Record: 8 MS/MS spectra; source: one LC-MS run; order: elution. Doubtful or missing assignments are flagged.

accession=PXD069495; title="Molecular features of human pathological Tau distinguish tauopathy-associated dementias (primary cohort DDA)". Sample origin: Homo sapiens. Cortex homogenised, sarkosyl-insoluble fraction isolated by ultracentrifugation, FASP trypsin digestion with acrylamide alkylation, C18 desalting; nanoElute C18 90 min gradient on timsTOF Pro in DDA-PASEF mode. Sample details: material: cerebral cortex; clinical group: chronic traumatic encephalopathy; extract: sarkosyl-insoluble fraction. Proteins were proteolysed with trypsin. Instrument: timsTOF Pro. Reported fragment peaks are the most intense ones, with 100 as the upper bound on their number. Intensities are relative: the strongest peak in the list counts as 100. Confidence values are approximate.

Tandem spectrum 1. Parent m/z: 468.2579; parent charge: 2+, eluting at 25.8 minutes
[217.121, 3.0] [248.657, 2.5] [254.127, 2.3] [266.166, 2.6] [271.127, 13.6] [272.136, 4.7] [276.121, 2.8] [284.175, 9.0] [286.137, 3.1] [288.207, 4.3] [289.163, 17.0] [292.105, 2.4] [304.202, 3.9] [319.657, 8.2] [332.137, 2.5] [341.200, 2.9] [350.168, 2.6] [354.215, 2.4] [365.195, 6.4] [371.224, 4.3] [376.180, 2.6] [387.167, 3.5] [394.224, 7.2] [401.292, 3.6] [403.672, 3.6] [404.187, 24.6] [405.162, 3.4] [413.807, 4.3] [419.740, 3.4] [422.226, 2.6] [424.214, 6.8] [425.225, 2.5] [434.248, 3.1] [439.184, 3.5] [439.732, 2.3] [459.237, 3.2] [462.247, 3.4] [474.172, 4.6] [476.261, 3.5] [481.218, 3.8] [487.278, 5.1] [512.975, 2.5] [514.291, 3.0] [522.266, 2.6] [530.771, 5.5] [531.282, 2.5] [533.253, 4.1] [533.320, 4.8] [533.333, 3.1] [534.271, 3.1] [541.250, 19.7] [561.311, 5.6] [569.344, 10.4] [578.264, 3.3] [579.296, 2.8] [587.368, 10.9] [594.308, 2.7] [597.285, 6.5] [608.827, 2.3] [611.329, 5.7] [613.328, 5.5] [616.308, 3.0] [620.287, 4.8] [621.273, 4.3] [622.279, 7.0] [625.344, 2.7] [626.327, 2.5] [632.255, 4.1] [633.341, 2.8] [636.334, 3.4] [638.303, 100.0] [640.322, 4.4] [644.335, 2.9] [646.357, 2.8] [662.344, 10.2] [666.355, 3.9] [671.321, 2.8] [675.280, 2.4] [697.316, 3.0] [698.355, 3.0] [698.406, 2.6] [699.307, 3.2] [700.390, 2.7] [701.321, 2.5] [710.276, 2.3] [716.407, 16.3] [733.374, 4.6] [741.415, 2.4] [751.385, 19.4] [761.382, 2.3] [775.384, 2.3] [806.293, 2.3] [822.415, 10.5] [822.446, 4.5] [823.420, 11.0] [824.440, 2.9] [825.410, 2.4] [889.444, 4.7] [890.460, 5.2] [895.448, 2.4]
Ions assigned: 289.16 = y2+ +NR, 404.19 = y3+ +D, 541.25 = y4+ +H, 271.13 = y4++, 638.30 = y5+ +P, 319.66 = y5++, 751.39 = y6+ +L, 822.42 = y7+ +A, 761.38 = b7+, 272.14 = y2-NH3+, 387.17 = y3-NH3+, 620.29 = y5-H2O+, 621.27 = y5-NH3+, 733.37 = y6-H2O+, 823.42 = y7+ isotope
Top hit: IALPHDNR
Confidence: almost certain

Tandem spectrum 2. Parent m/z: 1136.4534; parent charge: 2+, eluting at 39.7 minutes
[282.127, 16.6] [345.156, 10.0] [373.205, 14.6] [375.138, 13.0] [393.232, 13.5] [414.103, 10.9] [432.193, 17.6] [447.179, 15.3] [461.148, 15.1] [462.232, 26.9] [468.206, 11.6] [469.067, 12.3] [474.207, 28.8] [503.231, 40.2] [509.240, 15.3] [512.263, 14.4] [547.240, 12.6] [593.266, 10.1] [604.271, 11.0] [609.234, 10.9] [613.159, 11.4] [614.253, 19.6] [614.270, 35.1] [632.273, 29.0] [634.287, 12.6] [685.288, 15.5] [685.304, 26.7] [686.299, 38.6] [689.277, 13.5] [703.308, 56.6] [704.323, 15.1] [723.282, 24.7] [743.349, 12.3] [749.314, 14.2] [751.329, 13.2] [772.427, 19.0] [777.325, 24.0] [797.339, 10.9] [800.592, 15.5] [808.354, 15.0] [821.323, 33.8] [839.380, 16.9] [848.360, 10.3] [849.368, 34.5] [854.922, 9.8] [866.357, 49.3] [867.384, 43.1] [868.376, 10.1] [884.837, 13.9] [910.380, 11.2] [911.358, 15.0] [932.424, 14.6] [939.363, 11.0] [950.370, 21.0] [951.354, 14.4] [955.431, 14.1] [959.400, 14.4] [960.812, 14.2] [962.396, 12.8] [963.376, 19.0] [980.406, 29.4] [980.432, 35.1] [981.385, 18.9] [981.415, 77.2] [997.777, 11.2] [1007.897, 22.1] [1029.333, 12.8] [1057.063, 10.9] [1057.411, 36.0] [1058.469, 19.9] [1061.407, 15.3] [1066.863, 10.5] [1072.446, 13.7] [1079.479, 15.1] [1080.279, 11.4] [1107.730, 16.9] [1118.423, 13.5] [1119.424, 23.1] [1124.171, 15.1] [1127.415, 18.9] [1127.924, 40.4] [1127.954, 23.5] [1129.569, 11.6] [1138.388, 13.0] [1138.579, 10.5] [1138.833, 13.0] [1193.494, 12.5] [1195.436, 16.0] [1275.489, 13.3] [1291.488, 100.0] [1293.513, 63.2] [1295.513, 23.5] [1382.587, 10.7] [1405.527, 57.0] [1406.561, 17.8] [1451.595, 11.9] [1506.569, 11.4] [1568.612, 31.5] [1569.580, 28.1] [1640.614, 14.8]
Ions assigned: 462.23 = y4+, 821.32 = y7+ +EDD, 950.37 = y8+ +E, 1291.49 = y11+ +PDE, 1405.53 = y12+ +N, 1568.61 = y13+ +Y, 884.84 = y15++ +EA, 432.19 = b4+, 503.23 = b5+ +A, 632.27 = b6+ +E, 703.31 = b7+ +A, 866.36 = b8+ +Y, 980.41 = b9+ +N, 1061.41 = y9-H2O+, 911.36 = y16-H2O++, 614.25 = b6-H2O+, 685.30 = b7-H2O+, 848.36 = b8-H2O+, 962.40 = b9-H2O+, 963.38 = b9-NH3+, 345.16 = int. VC(+71.04)A, 849.37 = b8-H2O+ isotope, 981.42 = b9+ isotope
Top hit: ASVC(+71.04)AEAYNPDEEEDDAESR isolated at M+1
Confidence: about even
Alternatives: ASVC(+71.04)AEAYN(+0.98)PDEEEDDAESR (less likely)

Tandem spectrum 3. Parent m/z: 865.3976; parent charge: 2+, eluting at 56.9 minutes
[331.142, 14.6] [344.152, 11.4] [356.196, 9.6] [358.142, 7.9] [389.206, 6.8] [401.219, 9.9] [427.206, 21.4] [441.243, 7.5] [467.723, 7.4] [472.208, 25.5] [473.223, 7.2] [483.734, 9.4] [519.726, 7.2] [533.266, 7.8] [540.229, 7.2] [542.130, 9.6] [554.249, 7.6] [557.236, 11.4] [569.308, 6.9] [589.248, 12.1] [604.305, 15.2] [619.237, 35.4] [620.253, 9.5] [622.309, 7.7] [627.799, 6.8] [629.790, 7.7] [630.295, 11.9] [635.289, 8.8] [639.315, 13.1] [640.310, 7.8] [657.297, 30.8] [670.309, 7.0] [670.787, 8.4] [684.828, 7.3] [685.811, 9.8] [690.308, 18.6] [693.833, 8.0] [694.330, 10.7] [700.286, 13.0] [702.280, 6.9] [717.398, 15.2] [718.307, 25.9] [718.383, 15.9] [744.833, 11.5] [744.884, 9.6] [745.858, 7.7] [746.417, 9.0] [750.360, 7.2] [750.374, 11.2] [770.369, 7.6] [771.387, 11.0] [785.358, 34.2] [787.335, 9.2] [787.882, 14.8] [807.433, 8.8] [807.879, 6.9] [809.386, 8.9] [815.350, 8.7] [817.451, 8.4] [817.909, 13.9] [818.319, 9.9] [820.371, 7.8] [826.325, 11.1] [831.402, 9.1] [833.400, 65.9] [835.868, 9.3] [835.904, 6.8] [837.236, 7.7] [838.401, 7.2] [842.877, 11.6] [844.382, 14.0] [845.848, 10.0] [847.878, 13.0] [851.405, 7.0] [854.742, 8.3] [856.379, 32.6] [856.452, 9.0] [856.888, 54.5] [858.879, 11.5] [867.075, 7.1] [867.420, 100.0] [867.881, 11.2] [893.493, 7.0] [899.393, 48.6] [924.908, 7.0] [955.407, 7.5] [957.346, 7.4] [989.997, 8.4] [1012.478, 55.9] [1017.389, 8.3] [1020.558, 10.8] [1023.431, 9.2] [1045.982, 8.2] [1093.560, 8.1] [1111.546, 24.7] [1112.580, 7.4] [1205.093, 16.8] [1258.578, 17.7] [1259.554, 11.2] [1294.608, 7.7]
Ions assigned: 427.21 = y3+ +DHR, 657.30 = y5+ +TE, 785.36 = y6+ +Q, 899.39 = y7+ +N, 1012.48 = y8+ +L, 1111.55 = y9+ +V, 1258.58 = y10+ +M(+15.99), 629.79 = y10++, 693.83 = y11++ +Q, 750.37 = y12++ +L, 807.88 = y13++ +D, 472.21 = b4+, 619.24 = b5+ +M(+15.99), 718.31 = b6+ +V, 831.40 = b7+ +L, 1093.56 = y9-H2O+, 684.83 = y11-H2O++, 700.29 = b6-H2O+, 690.31 = a6+, 833.40 = precursor-CH4SO++, 856.38 = precursor-H2O++, 856.89 = precursor-NH3++, 356.20 = int. LNQ, 630.30 = y10++ isotope, 694.33 = y11++ isotope
Top hit: DDLQM(+15.99)VLNQTEDHR
Confidence: almost certain

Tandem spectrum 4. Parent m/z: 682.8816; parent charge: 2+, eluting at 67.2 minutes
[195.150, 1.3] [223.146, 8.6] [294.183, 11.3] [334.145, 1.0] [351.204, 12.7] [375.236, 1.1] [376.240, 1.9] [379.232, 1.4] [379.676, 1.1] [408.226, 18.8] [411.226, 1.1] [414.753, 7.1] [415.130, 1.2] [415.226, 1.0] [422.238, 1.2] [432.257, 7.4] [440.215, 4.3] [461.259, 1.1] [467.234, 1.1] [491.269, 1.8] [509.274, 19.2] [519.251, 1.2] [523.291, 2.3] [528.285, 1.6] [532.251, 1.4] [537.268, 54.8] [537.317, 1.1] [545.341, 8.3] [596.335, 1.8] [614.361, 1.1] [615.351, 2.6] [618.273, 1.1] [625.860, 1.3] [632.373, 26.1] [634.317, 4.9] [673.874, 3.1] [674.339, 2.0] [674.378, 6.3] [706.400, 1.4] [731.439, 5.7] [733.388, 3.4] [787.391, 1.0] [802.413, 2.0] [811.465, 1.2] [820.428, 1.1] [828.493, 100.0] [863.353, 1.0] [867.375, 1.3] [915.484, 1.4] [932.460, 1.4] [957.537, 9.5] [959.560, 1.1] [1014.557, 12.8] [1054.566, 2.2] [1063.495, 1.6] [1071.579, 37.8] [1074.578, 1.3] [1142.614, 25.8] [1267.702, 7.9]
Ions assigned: -
Top hit: no confident match

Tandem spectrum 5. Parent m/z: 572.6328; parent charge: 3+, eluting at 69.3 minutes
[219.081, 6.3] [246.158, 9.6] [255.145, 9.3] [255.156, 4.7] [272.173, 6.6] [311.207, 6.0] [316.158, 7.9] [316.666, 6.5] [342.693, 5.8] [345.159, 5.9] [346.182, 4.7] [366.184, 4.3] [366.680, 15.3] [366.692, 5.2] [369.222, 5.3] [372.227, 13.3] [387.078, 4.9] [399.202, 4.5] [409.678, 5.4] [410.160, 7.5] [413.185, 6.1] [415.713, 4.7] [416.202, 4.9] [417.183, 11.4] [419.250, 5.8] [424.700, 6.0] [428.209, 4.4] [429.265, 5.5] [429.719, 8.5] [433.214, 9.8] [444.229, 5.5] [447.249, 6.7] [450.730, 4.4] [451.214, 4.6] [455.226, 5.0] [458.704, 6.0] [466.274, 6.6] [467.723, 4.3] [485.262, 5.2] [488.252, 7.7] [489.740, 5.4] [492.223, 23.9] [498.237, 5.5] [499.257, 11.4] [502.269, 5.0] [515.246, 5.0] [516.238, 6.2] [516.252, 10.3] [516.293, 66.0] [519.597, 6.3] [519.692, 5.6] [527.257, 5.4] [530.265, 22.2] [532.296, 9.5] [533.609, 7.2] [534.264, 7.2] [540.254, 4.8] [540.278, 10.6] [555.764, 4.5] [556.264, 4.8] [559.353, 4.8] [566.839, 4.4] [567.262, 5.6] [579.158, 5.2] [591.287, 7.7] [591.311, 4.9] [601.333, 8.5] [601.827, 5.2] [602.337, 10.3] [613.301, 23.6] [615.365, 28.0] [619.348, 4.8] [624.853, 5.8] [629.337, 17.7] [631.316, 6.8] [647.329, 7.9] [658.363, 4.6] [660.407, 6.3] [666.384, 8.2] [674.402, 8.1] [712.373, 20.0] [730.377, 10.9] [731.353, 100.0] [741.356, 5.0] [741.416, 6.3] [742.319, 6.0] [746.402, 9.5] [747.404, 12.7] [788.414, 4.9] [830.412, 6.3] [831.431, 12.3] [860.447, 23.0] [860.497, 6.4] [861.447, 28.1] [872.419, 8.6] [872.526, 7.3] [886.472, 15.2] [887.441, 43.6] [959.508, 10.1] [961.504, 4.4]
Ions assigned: 246.16 = y2+ +AR, 492.22 = y4+ +MD, 591.29 = y5+ +V, 731.35 = y7+ +GT(-18.01), 366.18 = y7++, 830.41 = y8+ +V, 415.71 = y8++, 887.44 = y9+ +G, 444.23 = y9++, 516.25 = b5+, 629.34 = b6+ +L, 730.38 = b7+ +T, 886.47 = b9+ +VG, 498.24 = b5-H2O+, 666.38 = b7-CH4SO+, 712.37 = b7-H2O+, 488.25 = a5+, 417.18 = int. PTM(+15.99)A, 433.21 = int. TM(+15.99)AL, 530.27 = int. PTM(+15.99)AL, 631.32 = int. PTM(+15.99)ALT
Top hit: VPTM(+15.99)ALTVGVGT(-18.01)VMDAR
Confidence: more likely than not
Alternatives: VP(+15.99)TMALTVGVGT(-18.01)VMDAR (less likely)

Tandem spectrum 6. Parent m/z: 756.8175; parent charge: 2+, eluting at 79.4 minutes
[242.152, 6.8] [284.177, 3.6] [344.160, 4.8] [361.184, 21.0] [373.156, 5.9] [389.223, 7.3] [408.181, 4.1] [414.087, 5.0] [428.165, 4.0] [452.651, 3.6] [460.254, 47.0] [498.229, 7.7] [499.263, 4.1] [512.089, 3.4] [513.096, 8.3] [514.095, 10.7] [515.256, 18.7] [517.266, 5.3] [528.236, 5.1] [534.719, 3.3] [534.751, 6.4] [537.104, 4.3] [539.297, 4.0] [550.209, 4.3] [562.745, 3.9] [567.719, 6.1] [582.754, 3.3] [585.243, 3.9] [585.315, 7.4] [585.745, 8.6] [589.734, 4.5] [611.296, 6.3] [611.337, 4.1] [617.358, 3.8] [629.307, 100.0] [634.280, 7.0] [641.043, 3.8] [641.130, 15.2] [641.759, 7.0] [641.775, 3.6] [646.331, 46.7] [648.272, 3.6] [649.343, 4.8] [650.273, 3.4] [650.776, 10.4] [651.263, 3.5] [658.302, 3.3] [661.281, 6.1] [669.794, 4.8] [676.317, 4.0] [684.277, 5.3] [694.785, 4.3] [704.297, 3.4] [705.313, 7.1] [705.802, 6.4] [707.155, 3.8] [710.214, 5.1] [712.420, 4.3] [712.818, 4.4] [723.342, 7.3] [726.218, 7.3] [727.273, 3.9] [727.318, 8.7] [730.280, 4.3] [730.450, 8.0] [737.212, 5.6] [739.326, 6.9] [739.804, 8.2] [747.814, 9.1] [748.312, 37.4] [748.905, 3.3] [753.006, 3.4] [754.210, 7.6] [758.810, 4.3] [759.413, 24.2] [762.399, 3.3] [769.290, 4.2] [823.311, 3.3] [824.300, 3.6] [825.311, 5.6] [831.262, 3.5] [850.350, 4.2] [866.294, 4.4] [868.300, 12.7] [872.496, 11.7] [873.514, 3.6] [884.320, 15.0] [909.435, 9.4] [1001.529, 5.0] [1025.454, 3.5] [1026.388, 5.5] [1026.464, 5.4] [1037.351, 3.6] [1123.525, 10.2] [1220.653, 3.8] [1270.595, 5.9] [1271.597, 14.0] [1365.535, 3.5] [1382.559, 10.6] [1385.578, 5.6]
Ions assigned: 361.18 = y3+ +GER, 460.25 = y4+ +V, 646.33 = y5+ +W, 759.41 = y6+ +L, 872.50 = y7+ +I, 1001.53 = y8+ +E, 512.09 = b4+, 641.13 = b5+ +E, 754.21 = b6+ +I, 344.16 = y3-NH3+, 629.31 = y5-NH3+, 726.22 = a6+, 747.81 = precursor-H2O++, 748.31 = precursor-NH3++
Top hit: DVEDEILWVGER, carrying an iron(III) ion in place of three protons (+52.911 Da) at an undetermined site
Confidence: highly likely

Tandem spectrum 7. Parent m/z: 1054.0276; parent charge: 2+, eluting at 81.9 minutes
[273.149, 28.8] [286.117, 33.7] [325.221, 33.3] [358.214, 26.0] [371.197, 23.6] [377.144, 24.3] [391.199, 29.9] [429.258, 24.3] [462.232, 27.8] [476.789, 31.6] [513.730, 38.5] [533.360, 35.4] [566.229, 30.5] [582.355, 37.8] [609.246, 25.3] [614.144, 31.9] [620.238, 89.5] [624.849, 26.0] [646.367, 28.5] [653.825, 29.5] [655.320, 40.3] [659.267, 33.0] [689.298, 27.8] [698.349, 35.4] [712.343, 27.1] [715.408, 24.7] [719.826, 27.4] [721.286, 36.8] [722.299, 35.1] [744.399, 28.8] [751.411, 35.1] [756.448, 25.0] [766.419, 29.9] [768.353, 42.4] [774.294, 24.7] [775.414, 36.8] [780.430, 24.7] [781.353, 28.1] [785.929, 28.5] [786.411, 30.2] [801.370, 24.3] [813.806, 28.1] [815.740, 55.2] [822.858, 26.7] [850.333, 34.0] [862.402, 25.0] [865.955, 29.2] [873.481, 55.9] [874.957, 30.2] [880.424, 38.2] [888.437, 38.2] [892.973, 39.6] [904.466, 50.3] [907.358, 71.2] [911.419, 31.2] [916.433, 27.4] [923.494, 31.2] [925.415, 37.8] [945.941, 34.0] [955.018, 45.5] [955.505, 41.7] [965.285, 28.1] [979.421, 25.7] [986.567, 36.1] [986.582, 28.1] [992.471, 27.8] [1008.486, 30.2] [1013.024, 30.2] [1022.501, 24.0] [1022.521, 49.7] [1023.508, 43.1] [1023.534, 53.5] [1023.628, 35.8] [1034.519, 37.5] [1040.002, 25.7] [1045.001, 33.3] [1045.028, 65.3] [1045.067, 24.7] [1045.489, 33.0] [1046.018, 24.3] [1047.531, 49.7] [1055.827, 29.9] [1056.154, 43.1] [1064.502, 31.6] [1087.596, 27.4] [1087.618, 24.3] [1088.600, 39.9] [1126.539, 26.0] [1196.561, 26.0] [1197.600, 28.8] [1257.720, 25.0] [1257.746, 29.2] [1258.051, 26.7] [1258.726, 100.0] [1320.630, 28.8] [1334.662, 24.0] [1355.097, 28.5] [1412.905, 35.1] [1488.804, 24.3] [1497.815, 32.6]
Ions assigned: -
Top hit: unknown

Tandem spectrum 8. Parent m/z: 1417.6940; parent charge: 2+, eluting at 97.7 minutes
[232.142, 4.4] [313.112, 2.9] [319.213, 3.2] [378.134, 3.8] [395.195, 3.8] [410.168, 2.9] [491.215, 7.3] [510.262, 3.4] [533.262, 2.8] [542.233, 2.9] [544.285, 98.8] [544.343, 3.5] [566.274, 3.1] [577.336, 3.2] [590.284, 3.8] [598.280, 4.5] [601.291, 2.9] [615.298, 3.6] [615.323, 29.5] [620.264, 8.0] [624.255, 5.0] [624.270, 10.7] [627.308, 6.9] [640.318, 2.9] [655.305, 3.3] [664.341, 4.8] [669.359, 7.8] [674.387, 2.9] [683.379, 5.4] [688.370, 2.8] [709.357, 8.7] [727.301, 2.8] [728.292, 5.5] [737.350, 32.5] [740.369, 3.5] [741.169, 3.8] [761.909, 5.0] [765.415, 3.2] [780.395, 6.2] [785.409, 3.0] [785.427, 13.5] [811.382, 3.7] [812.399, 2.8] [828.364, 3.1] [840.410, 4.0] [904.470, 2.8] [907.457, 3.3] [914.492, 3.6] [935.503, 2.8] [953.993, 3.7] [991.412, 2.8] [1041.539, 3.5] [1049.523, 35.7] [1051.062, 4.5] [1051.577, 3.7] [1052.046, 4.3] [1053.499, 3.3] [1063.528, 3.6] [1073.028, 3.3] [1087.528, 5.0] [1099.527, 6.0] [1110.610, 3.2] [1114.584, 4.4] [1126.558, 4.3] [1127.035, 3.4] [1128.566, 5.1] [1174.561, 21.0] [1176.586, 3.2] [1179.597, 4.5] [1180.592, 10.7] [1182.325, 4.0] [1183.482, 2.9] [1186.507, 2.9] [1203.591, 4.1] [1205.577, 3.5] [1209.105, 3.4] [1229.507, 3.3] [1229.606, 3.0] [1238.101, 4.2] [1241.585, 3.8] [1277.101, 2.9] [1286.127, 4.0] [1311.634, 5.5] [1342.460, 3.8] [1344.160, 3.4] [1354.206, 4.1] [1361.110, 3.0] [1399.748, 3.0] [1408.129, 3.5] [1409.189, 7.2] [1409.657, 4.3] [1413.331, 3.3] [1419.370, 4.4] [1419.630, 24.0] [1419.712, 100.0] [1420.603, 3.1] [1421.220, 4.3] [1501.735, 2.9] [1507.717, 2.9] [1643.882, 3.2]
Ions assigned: 232.14 = y2+ +GR, 544.29 = y5+ +PSQ, 615.32 = y6+ +A, 785.43 = y8+ +GL, 1087.53 = y10+ +C(+71.04)Q, 1174.56 = y11+ +S, 1049.52 = y20++, 1179.60 = y22++ +FI, 624.27 = b5+, 737.35 = b6+ +I, 709.36 = a6+, 1409.19 = precursor-NH3++, 598.28 = int. PGSDQL
Top hit: DVFDFIPGSDQLNVISC(+71.04)QGLAPSQGR
Confidence: highly likely